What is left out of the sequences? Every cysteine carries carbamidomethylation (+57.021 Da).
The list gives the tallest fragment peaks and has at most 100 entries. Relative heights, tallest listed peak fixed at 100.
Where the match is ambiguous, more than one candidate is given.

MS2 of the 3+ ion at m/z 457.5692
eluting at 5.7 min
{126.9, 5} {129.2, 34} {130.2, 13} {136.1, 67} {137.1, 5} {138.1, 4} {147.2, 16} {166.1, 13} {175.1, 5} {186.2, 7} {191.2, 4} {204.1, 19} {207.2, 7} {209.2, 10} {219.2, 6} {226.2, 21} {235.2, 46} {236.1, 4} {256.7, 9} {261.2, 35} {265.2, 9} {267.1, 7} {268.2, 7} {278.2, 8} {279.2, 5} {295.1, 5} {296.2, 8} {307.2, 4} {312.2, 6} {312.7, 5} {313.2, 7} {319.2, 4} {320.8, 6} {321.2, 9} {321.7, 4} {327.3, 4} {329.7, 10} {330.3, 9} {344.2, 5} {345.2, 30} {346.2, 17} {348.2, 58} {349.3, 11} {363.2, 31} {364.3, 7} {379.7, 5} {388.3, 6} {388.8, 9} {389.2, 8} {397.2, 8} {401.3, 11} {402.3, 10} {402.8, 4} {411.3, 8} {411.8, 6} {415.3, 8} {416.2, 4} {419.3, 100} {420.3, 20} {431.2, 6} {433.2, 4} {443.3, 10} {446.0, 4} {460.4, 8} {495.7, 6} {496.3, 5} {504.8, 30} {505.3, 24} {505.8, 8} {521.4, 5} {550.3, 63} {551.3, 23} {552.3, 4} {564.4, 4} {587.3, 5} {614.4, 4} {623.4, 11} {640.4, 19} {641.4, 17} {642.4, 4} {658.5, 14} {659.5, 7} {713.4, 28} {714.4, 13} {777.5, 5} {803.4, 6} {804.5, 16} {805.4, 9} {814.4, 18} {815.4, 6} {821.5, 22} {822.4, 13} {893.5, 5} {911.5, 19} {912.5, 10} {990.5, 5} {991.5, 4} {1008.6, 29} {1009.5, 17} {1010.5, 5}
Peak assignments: 147.2 y1 +K, 204.1 y2 +G, 261.2 y3 +G, 348.2 y4 +S, 419.3 y5 +A, 550.3 y6 +M, 713.4 y7 +Y, 814.4 y8 +T, 911.5 y9 +P, 1008.6 y10 +P, 504.8 y10²⁺, 226.2 b2 +KP, 363.2 b3 +H, 460.4 b4 +P, 658.5 b6 +PT, 329.7 b6²⁺, 821.5 b7 +Y, 411.3 b7²⁺, 129.2 y1-H2O, 186.2 y2-H2O, 401.3 y5-H2O, 893.5 y9-H2O, 990.5 y10-H2O, 209.2 b2-NH3, 345.2 b3-H2O, 443.3 b4-NH3, 640.4 b6-H2O, 803.4 b7-H2O, 136.1 Y immonium, 364.3 b3 isotope, 420.3 y5 isotope, 551.3 y6 isotope, 659.5 b6 isotope, 714.4 y7 isotope, 815.4 y8 isotope, 822.4 b7 isotope, 912.5 y9 isotope, 1009.5 y10 isotope
Call: KPHPPTYMASGGK
How sure: 99%
Chemical formula: C61H95N17O17S
Explained intensity: 64%
Protein match: Luciferase family protein (Nmar_1109, A9A4M7)
Location: 174-186
Stretches of unproven order: K1-P2

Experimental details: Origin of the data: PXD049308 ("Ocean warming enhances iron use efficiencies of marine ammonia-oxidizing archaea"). The origin of the sample is Nitrosopumilus maritimus SCM1. The sample: strain: SCM1; material: whole cells; medium: trace metal clean medium with 1 mM ammonia. For digestion, trypsin was used. Instrument: Orbitrap Fusion. Expect fragment mass errors of up to 0.5 m/z.